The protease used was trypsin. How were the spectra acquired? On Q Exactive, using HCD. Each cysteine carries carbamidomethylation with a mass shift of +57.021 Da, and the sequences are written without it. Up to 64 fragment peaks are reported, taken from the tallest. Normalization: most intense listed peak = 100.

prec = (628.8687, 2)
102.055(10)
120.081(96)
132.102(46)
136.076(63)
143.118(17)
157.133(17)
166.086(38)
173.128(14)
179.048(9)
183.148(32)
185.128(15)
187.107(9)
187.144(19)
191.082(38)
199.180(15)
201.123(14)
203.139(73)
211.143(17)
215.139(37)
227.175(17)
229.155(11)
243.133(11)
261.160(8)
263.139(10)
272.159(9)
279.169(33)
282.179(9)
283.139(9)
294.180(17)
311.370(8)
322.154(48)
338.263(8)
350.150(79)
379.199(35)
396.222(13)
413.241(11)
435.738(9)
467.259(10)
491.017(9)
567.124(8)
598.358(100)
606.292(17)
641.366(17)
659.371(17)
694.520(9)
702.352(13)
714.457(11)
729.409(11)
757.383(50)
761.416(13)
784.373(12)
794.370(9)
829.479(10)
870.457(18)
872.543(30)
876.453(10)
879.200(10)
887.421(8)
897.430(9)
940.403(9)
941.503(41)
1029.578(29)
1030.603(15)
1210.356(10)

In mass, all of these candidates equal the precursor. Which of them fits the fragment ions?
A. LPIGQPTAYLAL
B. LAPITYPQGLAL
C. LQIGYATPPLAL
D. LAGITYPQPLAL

Choice B, LAPITYPQGLAL.

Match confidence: 0.99
Assigned peaks: {"132.10": "y_1", "136.08": "Imm-Y", "157.13": "a_2", "185.13": "b_2", "203.14": "y_2", "282.18": "b_3", "283.14": "int(PQG)", "396.22": "int(PQGL)", "467.26": "int(PQGLA)", "598.36": "y_6", "641.37": "b_6-H2O", "659.37": "b_6", "761.42": "y_7", "941.50": "b_9"}